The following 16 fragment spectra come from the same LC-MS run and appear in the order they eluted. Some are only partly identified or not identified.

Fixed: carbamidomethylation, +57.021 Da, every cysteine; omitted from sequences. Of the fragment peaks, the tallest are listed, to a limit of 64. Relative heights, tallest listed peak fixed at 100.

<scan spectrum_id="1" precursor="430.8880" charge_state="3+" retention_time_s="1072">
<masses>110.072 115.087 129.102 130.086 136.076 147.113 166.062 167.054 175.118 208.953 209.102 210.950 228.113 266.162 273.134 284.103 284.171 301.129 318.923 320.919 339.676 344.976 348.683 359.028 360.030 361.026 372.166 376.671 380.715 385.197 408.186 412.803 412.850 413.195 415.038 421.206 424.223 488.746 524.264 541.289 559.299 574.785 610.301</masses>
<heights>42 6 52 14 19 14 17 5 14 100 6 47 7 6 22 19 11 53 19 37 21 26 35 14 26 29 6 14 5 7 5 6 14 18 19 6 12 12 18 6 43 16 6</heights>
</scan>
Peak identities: no ion series assigned
Potential peptides: no confident match

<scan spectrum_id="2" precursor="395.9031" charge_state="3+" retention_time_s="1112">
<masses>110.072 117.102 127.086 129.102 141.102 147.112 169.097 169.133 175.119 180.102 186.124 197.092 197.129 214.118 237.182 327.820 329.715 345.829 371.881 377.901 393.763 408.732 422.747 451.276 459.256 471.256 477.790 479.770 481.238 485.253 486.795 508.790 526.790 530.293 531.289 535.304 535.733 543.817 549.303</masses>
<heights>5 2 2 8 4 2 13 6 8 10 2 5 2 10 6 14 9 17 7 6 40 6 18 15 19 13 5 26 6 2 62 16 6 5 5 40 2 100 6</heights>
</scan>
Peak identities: no ion series assigned
Potential peptides: unassigned

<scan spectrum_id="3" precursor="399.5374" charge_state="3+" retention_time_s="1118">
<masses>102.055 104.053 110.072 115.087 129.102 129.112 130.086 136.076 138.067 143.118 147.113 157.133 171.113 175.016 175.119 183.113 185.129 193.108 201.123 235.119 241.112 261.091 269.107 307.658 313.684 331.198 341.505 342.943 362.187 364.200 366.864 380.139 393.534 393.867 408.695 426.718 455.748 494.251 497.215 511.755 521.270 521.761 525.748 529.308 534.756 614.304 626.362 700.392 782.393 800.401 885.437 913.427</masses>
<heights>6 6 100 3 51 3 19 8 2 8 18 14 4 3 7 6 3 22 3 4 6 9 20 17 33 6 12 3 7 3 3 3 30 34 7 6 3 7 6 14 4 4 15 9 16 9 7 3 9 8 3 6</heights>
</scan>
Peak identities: 102.06 = Imm-E; 104.05 = Imm-M; 110.07 = Imm-H; 129.10 = y1-H2O; 130.09 = y1-NH3; 136.08 = Imm-Y; 147.11 = y1; 235.12 = internal-PH; 241.11 = a2; 261.09 = internal-ME; 269.11 = b2; 364.20 = y3-NH3; 380.14 = b3-H2O; 393.53 = parent-H2O³⁺; 393.87 = parent-NH3³⁺; 408.70 = b6²⁺; 455.75 = y7-H2O²⁺; 497.22 = b4; 521.27 = y8-H2O²⁺; 521.76 = y8-NH3²⁺; 525.75 = b8²⁺; 700.39 = y5; 885.44 = a7; 913.43 = b7
Potential peptides:
#1 HMEVYRPHK: 70%

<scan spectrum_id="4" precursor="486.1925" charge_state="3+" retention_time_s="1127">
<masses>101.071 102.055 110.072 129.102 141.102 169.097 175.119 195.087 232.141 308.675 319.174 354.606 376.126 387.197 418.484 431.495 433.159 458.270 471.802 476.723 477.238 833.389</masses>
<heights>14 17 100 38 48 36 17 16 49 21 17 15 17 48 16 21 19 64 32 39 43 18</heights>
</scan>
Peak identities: no ion series assigned
Potential peptides: unknown

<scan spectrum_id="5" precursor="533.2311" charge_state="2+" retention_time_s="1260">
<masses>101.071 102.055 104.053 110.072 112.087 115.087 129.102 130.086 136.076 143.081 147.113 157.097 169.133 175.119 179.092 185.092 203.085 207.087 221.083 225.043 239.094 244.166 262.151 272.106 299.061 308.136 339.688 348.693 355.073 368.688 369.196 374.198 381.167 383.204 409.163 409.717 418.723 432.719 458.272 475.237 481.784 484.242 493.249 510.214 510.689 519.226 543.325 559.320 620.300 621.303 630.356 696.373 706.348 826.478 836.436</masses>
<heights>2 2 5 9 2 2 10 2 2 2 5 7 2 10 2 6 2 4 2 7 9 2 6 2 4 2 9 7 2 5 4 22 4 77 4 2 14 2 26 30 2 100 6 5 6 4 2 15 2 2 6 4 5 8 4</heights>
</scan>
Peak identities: no ion series assigned
Potential peptides: unassigned

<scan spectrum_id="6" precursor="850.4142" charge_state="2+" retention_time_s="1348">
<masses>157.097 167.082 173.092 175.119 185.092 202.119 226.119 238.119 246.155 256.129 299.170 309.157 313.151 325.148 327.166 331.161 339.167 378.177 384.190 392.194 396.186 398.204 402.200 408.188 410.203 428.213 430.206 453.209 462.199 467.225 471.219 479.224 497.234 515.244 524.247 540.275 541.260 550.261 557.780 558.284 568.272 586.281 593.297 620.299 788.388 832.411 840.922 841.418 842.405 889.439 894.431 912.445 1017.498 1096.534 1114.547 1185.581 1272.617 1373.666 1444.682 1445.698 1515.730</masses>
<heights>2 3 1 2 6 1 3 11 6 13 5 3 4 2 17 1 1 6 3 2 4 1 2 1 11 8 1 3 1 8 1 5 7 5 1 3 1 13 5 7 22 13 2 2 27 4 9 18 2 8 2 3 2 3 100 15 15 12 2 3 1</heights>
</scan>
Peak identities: no ion series assigned
Potential peptides: unknown

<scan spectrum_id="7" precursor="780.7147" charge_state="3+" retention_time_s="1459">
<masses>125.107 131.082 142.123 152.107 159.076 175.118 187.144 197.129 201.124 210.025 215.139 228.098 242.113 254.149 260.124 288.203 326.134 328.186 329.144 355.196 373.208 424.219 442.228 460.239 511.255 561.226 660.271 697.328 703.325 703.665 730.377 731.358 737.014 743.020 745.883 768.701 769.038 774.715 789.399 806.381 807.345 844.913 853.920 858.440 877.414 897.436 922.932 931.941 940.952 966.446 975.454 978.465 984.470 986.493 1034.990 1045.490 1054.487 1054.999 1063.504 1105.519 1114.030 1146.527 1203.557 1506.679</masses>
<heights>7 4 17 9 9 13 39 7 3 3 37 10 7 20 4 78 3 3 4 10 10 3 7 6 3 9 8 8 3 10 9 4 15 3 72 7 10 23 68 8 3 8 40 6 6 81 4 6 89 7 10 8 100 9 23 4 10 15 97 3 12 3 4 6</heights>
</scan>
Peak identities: no ion series assigned
Potential peptides: none found

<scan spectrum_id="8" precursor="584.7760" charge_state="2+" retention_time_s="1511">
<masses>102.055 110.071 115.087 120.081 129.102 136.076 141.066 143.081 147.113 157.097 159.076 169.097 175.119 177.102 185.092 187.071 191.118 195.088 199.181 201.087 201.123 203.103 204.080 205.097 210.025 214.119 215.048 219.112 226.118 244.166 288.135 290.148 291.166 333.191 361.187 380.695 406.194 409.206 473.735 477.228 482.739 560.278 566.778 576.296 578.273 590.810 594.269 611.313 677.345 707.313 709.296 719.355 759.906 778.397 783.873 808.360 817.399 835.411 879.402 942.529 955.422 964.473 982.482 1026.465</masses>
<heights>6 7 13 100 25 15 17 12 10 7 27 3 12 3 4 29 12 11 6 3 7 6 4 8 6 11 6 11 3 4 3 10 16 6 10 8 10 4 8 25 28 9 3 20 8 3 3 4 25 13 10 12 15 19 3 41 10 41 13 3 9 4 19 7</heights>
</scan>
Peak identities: 102.06 = Imm-E; 120.08 = Imm-F; 129.10 = y1-H2O; 147.11 = y1; 159.08 = a2; 177.10 = internal-FG-CO; 185.09 = internal-TT-H2O; 187.07 = b2; 201.12 = internal-TV; 203.10 = internal-TT; 205.10 = internal-FG; 291.17 = y3; 380.70 = y8-H2O²⁺; 406.19 = y4; 409.21 = y9-H2O²⁺; 477.23 = y5; 482.74 = y10-H2O²⁺; 576.30 = y6; 677.35 = y7; 778.40 = y8; 817.40 = y9-H2O; 835.41 = y9; 964.47 = y10-H2O; 982.48 = y10
Potential peptides:
#1 GEFGTTVADSGK: 99%
Error: -2.9 ppm

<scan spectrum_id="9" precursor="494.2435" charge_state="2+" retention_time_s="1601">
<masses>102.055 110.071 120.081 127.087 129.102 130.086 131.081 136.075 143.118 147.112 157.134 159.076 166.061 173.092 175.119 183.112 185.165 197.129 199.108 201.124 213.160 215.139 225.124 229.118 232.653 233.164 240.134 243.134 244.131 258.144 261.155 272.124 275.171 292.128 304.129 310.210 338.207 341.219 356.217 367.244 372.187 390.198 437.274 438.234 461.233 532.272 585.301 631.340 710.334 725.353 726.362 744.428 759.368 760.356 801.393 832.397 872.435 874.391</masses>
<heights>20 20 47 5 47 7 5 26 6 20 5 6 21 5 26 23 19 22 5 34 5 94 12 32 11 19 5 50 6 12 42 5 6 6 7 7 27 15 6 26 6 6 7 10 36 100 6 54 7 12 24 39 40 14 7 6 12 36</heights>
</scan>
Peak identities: 120.08 = Imm-F; 129.10 = y1-H2O; 130.09 = y1-NH3; 136.08 = Imm-Y; 147.11 = y1; 201.12 = a2; 229.12 = b2; 258.14 = y2-NH3; 275.17 = y2; 438.23 = y3; 585.30 = y4; 759.37 = y6; 874.39 = y7
Potential peptides:
#1 LDSSFYQK: 98%
Error: +1.6 ppm
Looks chimeric with: ELLVAAENK (2+, m/z 493.78): 243.13 = b2; 261.16 = y2; 356.22 = b3; 390.20 = y3; 461.23 = y4; 532.27 = y5; 631.34 = y6; 744.43 = y7

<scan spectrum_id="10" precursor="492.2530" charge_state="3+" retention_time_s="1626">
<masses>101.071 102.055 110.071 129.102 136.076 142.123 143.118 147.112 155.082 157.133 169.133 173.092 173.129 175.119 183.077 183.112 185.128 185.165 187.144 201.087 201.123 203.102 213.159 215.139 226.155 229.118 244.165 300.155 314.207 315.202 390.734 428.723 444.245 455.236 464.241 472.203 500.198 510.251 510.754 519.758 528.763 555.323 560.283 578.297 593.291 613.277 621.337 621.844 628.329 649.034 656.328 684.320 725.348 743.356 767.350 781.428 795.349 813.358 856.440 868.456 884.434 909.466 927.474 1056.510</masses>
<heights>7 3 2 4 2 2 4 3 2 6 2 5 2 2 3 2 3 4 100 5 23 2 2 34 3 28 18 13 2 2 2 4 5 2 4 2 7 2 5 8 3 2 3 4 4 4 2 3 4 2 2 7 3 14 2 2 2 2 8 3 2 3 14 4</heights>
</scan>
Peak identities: no ion series assigned
Potential peptides: none found

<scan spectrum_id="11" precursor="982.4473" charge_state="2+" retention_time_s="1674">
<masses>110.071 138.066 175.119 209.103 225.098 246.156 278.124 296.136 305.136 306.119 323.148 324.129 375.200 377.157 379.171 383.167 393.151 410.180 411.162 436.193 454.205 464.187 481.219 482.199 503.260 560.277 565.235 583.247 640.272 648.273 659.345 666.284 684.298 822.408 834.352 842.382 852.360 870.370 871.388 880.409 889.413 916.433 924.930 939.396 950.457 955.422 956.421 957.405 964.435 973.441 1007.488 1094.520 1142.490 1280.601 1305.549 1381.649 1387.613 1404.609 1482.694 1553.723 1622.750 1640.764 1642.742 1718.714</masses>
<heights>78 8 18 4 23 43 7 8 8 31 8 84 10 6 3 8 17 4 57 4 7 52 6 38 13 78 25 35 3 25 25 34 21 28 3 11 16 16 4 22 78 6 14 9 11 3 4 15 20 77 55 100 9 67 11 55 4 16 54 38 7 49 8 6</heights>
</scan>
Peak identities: no ion series assigned
Potential peptides: no peptide assigned
Some peaks fit a peptide that may have been co-isolated: NAHSATTWSGQYVGGAEAR (2+, m/z 981.96): 175.12 = y1; 246.16 = y2; 323.15 = b3; 375.20 = y3; 410.18 = b4; 481.22 = b5; 503.26 = y5; 560.28 = y6; 659.35 = y7; 822.41 = y8; 956.42 = b9; 1007.49 = y10; 1094.52 = y11; 1280.60 = y12; 1381.65 = y13; 1482.69 = y14; 1640.76 = y16

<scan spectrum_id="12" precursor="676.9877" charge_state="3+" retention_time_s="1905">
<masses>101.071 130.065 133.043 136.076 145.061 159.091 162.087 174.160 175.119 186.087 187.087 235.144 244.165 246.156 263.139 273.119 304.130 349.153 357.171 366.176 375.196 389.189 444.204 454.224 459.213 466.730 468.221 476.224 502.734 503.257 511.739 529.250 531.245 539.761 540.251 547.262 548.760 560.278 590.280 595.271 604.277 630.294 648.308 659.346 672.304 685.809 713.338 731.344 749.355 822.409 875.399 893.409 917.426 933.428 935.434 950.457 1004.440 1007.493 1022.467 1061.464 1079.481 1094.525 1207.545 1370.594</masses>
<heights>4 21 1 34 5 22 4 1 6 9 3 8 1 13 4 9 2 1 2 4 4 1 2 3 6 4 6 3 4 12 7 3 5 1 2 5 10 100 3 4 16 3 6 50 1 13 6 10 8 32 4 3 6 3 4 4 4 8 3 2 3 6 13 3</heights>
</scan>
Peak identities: no ion series assigned
Potential peptides: no confident match

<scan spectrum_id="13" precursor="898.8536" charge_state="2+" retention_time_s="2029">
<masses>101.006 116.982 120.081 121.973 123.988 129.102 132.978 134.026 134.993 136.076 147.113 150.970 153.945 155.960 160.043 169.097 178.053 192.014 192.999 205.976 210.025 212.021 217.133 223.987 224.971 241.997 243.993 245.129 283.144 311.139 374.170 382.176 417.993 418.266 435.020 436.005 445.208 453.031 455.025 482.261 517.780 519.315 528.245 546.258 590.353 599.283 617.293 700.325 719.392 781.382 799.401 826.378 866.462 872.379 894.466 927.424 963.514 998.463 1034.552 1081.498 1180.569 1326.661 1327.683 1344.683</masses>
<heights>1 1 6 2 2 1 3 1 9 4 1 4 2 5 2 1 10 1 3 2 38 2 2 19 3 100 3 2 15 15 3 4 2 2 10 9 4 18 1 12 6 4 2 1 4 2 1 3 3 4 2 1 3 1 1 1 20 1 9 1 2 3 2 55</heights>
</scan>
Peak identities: no ion series assigned
Potential peptides: not identified

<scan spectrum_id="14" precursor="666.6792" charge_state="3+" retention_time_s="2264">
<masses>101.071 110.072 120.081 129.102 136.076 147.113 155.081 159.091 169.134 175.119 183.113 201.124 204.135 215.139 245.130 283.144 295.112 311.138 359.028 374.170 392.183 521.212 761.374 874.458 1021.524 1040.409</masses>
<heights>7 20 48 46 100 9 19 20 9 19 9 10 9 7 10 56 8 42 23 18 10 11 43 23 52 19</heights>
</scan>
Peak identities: no ion series assigned
Potential peptides: unidentified

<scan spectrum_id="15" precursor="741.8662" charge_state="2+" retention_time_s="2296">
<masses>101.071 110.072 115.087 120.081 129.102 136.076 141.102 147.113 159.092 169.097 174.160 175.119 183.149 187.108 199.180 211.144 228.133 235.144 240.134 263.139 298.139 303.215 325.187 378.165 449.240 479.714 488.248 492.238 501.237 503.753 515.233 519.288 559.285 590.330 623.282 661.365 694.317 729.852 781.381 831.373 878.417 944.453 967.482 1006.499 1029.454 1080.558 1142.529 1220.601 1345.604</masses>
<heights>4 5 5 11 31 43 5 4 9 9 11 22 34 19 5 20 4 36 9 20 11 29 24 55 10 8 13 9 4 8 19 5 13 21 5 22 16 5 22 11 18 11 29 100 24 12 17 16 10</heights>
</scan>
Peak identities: 120.08 = Imm-F; 136.08 = Imm-Y; 175.12 = y1; 235.14 = a2; 263.14 = b2; 378.17 = b3; 503.75 = y8²⁺; 1006.50 = y8; 1220.60 = y10
Potential peptides:
#1 YVDVPMFEEVVR: 45%
Looks chimeric with: LRPCDVCGALLSVFDTDKR (3+, m/z 741.37): 303.22 = y2; 519.29 = y4; 781.38 = y6; 967.48 = y8; 1029.45 = b9

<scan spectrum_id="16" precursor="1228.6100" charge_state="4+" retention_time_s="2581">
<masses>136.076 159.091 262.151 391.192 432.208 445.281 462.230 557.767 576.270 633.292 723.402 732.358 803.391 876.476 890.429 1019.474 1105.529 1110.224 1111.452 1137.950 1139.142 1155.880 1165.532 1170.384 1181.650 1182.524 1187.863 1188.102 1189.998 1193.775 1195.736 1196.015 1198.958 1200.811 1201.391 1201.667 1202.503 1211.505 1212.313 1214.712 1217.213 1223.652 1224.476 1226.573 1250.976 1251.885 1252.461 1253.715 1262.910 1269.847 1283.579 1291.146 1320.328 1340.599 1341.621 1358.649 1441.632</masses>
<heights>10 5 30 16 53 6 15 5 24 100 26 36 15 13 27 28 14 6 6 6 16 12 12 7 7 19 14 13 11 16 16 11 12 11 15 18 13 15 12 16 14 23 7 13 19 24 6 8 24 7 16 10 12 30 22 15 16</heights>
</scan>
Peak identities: no ion series assigned
Potential peptides: not identified

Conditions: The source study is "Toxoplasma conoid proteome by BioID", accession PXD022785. Sample origin: Toxoplasma gondii RH. Conditions of this sample: strain: RH Δku80 TATi; material: tachyzoites; treatment: biotin; dose: 150 µM; time: 24 h; medium: ED1 medium in human foreskin fibroblasts; extract: streptavidin pulldown. Protease used: trypsin. The mass spectrometer used for acquisition was Q Exactive.